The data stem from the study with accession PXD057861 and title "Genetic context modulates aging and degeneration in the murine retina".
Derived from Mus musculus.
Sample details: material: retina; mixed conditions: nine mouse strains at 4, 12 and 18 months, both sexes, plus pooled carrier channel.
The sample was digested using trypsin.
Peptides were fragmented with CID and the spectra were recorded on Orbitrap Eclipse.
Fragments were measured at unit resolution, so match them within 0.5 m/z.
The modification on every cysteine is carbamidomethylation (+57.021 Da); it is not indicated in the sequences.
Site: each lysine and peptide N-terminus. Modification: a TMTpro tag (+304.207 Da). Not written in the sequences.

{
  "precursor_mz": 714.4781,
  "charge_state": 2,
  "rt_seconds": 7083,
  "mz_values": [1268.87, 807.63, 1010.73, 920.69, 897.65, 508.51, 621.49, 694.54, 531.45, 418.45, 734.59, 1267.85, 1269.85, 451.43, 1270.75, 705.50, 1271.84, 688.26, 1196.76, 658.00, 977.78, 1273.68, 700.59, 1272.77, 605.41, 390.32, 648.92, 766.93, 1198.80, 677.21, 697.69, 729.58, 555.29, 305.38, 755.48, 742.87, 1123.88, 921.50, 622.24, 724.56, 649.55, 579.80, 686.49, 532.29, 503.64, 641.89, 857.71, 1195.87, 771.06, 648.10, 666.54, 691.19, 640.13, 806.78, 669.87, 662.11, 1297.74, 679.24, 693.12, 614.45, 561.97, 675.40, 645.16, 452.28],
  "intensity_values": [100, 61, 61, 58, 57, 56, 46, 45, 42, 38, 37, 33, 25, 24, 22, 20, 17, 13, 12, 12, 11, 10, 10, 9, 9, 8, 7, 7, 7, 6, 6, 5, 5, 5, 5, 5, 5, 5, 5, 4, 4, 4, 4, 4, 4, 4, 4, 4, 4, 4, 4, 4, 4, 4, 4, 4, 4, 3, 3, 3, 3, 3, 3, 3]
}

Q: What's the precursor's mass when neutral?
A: First m/z − 1.00728, then × 2: 1426.942 Da.

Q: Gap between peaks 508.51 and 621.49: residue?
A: They sit 112.98 apart, and that matches leucine or isoleucine (L/I) (residue mass 113.08).

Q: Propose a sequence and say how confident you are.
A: LLYILGK (confidence 99%)

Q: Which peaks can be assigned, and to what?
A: b4 at 807.63, y6 at 1010.73, b5 at 920.69, y5 at 897.65, y2 at 508.51, y3 at 621.49, b3 at 694.54, b2 at 531.45, b1 at 418.45, y4 at 734.59, y1 at 451.43, p-H2O++ at 705.50, b6 at 977.78, a1 at 390.32, b5 13C at 921.50, b2 13C at 532.29, a3 at 666.54, y1 13C at 452.28

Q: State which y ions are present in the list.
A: y1, y2, y3, y4, y5 and y6.

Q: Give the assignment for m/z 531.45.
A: m/z: 531.45 | Ion: b2 | Description: the first 2 residues (LL), charge 1+

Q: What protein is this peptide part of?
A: Odorant-binding protein 1b (Obp1b, A2AEP0), residues 128 to 134 (not unique: other genes encoding it, 1).